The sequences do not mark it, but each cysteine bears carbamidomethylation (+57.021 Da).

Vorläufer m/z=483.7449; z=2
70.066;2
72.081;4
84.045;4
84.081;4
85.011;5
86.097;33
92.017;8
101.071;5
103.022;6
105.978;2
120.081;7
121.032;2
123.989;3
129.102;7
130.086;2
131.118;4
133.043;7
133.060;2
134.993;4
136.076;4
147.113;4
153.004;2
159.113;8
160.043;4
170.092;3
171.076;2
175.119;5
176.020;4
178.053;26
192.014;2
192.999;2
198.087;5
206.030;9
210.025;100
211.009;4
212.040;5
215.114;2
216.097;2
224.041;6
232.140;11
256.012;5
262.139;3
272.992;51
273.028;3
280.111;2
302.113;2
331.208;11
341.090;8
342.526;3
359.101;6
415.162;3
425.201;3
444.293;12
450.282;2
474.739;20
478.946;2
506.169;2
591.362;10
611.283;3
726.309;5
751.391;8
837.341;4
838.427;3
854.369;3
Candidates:
#1 QSCFLVGR (prob. 99%)
Mods: only the fixed ones
Intensity explained: 32%
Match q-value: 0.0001
From protein: RE68879p (Dmel\CG17168, Q9W5Q1)
Protein's organism: Drosophila melanogaster
Order not fixed by the main ion series: none
Marked peaks: 72.081 [immonium V], 84.045 [immonium Q-NH3], 86.097 [immonium L/I], 101.071 [a1], 120.081 [immonium F], 133.043 [immonium C(cam)], 175.119 [y1], 198.087 [b2-H2O], 215.114 [y2-NH3], 216.097 [b2], 232.140 [y2], 331.208 [y3], 359.101 [b3-NH3], 444.293 [y4], 474.739 [precursor-H2O++], 506.169 [b4-NH3], 591.362 [y5], 751.391 [y6], 838.427 [y7]

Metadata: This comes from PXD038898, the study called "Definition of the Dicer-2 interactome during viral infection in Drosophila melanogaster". Taxon: Drosophila melanogaster. Sample conditions: material: whole adult flies; extract: anti-GFP immunoprecipitate. Peptides were generated by digestion with trypsin. Tandem mass spectra were obtained on Q Exactive.